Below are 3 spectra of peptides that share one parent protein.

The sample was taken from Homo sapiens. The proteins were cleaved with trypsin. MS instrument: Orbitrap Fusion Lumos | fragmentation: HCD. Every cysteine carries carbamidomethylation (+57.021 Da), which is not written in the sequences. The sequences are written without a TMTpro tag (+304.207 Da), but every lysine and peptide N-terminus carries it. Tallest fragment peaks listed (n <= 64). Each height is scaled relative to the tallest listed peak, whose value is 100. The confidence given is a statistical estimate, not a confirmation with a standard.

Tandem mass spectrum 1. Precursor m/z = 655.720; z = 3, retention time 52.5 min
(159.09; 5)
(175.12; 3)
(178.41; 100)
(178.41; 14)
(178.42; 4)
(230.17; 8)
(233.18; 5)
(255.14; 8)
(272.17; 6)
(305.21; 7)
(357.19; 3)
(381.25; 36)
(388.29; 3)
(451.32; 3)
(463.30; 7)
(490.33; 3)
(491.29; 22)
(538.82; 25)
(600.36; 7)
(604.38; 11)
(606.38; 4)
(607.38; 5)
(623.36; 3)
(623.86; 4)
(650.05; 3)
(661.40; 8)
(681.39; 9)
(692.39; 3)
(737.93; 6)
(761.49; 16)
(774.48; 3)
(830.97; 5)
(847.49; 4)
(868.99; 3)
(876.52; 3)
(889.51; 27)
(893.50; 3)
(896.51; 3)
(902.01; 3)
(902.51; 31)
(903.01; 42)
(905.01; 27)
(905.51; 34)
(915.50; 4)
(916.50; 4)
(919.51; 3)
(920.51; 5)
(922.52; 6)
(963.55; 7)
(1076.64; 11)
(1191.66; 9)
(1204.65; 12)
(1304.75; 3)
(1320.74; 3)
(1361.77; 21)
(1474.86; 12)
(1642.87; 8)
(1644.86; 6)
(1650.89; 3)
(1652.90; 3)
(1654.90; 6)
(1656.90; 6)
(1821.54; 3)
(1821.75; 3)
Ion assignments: 159.09 [W immonium], 175.12 [y1], 255.14 [y2-NH3], 272.17 [y2], 305.21 [cleaved tag], 381.25 [y4++], 463.30 [a1], 490.33 [GK internal], 491.29 [b1], 538.82 [y7++], 604.38 [b2], 650.05 [precursor-NH3+++], 661.40 [b3], 681.39 [y10++], 692.39 [SN(deam)GK internal], 737.93 [y11++], 761.49 [y4], 774.48 [b4], 847.49 [b10++], 876.52 [y5], 889.51 [b5], 963.55 [y6], 1076.64 [y7], 1191.66 [y8], 1204.65 [b8], 1304.75 [y9], 1361.77 [y10], 1474.86 [y11]
Call: WIGLDLSN(deam)GKPR - very strong, 99%

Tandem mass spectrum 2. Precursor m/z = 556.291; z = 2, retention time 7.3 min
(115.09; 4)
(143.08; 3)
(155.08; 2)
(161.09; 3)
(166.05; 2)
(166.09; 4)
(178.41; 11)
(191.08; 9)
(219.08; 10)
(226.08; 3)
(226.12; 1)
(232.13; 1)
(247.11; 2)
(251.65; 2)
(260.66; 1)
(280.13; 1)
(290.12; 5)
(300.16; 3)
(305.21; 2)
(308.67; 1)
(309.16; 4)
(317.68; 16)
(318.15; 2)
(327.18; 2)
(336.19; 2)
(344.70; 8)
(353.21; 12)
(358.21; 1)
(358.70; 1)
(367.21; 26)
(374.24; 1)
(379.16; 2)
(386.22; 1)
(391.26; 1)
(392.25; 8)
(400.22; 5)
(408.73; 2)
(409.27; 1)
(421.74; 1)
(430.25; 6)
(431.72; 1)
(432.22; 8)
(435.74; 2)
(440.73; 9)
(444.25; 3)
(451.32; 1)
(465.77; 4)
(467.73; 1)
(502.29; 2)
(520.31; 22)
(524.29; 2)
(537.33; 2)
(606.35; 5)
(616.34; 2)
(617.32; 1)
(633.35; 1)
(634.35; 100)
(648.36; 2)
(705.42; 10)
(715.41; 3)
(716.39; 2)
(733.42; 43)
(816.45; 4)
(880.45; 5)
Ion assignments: 143.08 [y2-H2O], 161.09 [y2], 191.08 [M(ox)A-CO internal], 219.08 [M(ox)A internal], 232.13 [y3], 247.11 [VM(ox) internal], 290.12 [M(ox)AA internal], 305.21 [cleaved tag], 318.15 [VM(ox)A internal], 379.16 [y4], 392.25 [b1], 502.29 [b2-H2O], 520.31 [b2], 524.29 [precursor-CH4SO++], 606.35 [a3], 616.34 [b3-H2O], 617.32 [b3-NH3], 634.35 [b3], 705.42 [a4], 715.41 [b4-H2O], 716.39 [b4-NH3], 733.42 [b4], 816.45 [b5-CH4SO], 880.45 [b5]
Call: SQNVM(ox)AAA - very strong, 99%

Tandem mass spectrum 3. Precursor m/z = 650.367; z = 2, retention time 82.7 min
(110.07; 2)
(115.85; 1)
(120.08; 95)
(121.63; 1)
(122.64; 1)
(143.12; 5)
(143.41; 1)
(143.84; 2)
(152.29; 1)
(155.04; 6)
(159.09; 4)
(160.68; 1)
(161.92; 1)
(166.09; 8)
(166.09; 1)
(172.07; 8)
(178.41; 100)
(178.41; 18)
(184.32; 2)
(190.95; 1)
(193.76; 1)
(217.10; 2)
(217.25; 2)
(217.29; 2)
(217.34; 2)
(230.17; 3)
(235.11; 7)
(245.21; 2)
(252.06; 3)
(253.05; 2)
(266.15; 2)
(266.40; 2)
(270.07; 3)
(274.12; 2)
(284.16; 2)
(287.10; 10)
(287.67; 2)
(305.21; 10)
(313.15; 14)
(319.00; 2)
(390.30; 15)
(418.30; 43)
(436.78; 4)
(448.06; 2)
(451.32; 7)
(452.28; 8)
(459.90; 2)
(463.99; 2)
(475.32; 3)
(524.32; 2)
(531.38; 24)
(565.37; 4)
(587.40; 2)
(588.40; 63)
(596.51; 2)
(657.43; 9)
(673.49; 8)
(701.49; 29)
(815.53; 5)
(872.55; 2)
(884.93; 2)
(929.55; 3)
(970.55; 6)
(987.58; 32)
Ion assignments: 120.08 [F immonium], 166.09 [y1], 172.07 [NG internal], 287.10 [NGD internal], 305.21 [cleaved tag], 313.15 [y2], 390.30 [a1], 418.30 [b1], 531.38 [b2], 588.40 [b3], 673.49 [a4], 701.49 [b4], 815.53 [b5], 872.55 [b6], 970.55 [b7-NH3], 987.58 [b7]
Call: IIGINGDFF - very strong, 99%

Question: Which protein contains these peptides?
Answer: T-complex protein 1 subunit alpha (TCP1, P17987).

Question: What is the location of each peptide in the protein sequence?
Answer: SQNVMAAA (19-26), IIGINGDFF (160-168), WIGLDLSNGKPR (485-496).

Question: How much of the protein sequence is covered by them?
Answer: Coverage by residue: 29 of 556 (5%).